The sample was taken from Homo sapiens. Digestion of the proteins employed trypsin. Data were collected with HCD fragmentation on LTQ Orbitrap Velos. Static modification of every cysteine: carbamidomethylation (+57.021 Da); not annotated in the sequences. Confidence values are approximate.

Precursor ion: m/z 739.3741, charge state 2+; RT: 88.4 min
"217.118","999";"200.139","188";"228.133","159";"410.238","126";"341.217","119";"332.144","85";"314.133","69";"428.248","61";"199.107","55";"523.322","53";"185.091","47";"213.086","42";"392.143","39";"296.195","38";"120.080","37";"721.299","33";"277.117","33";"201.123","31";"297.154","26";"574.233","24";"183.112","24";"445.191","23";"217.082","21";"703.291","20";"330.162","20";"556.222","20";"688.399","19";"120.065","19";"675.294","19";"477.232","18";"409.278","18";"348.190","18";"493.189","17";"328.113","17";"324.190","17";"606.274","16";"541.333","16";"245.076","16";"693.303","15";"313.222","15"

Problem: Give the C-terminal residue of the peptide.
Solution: T, that is, threonine.

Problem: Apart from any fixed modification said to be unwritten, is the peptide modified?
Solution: No, there is none to report.

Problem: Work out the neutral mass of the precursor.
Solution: Take the m/z, subtract 1.00728, multiply what remains by 2, and you get 1476.734 Da.

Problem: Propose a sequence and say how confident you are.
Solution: {"NLLSLFEDTLDPT": "99%"}

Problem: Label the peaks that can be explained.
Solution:
y1: 120.065
y2: 217.118
y3: 332.144
b2: 228.133
b3: 341.217
b4: 428.248
b5: 541.333
b6: 688.399
y2-H2O: 199.107
y3-H2O: 314.133
b3-NH3: 324.190
b4-H2O: 410.238
b5-H2O: 523.322
a2: 200.139
a3: 313.222
internal LS-H2O: 183.112
internal DP-CO: 185.091
internal LS: 201.123
internal DP: 213.086
internal DT: 217.082
internal ED: 245.076
internal FE: 277.117
internal DTL: 330.162
internal SLF: 348.190
internal FED: 392.143
internal DTLD: 445.191
internal SLFE: 477.232
internal FEDT: 493.189
Imm-F: 120.080

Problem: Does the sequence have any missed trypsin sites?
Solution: Missed cleavages: none.